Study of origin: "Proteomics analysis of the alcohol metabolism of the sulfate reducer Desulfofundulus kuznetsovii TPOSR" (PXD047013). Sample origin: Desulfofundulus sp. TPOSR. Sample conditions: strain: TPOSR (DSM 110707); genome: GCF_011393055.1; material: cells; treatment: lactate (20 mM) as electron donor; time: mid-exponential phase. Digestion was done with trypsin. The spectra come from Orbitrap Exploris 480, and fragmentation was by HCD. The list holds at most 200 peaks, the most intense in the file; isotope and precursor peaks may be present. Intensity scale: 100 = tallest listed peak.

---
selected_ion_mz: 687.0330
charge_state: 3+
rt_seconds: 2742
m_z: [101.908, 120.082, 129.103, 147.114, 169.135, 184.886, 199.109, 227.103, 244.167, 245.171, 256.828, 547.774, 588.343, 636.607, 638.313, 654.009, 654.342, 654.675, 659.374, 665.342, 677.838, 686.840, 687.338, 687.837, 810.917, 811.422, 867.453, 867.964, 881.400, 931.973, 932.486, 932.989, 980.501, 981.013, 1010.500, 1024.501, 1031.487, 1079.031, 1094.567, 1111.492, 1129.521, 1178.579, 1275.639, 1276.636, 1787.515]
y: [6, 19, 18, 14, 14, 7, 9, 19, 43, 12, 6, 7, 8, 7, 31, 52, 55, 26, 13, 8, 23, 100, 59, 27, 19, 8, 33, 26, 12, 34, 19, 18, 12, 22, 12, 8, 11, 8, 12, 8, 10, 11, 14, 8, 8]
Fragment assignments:
* 654.342 = y18(3+) M+1
* 654.009 = y18(3+)
* 931.973 = y17(2+)
* 867.453 = y16(2+)
* 654.675 = y18(3+) M+2
* 810.917 = y15(2+)
* 129.103 = y1-H2O
* 147.114 = y1
* 169.135 = a2
* 659.374 = y6
* 980.501 = y18(2+)
* 1094.567 = y10
* 588.343 = y5
* 811.422 = y15(2+) M+1
* 547.774 = y10(2+)
Sequence: VPELDAQLVAENVAAQIEK with a sodium ion in place of a proton (+21.982 Da) (unlocalised)
Reliability: 40%
Other possibilities: none close
Measured neutral mass: 2058.077 Da